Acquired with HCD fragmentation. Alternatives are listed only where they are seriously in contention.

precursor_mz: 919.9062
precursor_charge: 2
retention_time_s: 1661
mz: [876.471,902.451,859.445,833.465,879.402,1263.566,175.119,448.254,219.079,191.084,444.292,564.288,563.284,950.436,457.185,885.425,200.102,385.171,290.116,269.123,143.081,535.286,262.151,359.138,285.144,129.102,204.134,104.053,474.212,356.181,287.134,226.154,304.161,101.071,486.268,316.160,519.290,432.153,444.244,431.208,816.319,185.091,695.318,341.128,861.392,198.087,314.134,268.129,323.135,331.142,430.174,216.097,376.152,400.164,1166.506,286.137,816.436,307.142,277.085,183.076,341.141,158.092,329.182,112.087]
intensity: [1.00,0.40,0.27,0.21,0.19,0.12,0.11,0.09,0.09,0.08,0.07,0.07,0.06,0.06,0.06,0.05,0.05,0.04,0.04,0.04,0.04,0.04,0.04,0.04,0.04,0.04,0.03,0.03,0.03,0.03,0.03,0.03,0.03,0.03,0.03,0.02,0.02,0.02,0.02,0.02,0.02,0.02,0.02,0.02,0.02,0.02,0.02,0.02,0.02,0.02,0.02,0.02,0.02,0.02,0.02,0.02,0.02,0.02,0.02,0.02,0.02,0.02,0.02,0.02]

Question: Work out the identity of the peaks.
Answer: y8 (879.402), y12 (1263.566), y4 (448.254), b2 (219.079), a2 (191.084), y9 (950.436), internal APSE (385.171), b3 (290.116), internal AQS-H2O (269.123), y5 (535.286), y1-H2O (129.102), y2 (204.134), imm. M (104.053), internal AQS (287.134), imm. Q (101.071), internal PSC(cam)S (432.153), y6 (695.318), y8-H2O (861.392), internal PSE (314.134), internal MAQ (331.142), b4-H2O (400.164), y11 (1166.506)

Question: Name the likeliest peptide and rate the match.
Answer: SMAQSAPSEAPSC(cam)SPFGK - 0.99

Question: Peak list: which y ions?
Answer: y2, y4, y5, y6, y8, y9, y11 and y12.